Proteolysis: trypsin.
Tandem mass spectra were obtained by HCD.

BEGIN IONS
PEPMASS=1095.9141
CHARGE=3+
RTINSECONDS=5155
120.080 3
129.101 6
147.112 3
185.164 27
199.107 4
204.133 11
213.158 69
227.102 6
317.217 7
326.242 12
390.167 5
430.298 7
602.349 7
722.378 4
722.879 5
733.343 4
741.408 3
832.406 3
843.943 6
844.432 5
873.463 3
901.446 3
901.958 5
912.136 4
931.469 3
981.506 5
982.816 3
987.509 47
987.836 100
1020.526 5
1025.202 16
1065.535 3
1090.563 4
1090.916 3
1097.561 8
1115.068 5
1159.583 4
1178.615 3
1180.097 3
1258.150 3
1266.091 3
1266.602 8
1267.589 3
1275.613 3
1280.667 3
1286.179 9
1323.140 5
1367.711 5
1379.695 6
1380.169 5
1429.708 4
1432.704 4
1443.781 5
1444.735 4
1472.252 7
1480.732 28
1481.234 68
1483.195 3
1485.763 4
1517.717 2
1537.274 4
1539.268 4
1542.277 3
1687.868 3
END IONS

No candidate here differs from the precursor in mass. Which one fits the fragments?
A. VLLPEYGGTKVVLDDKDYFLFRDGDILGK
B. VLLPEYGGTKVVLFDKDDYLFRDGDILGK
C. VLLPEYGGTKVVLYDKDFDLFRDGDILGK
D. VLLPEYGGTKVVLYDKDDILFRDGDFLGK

The peptide is VLLPEYGGTKVVLDDKDYFLFRDGDILGK (A).

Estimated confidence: 0.99
Peak annotations: imm(F) at 120.080; y1-H2O+ at 129.101; y1+ at 147.112; a2+ at 185.164; y2+ at 204.133; b2+ at 213.158; y3+ at 317.217; b3+ at 326.242; internal PEY at 390.167; y4+ at 430.298; y6+ at 602.349; y12++ at 722.378; y12++ 13C at 722.879; y14++ at 843.943; y8+ at 873.463; y15++ at 901.446; y9+ at 1020.526; y27+++ at 1025.202; y20++ at 1178.615; y11+ at 1280.667; y23++ at 1286.179; y24++ at 1367.711; y12+ at 1443.781; y26-NH3++ at 1472.252; y26++ at 1480.732; y26++ 13C at 1481.234; y27++ at 1537.274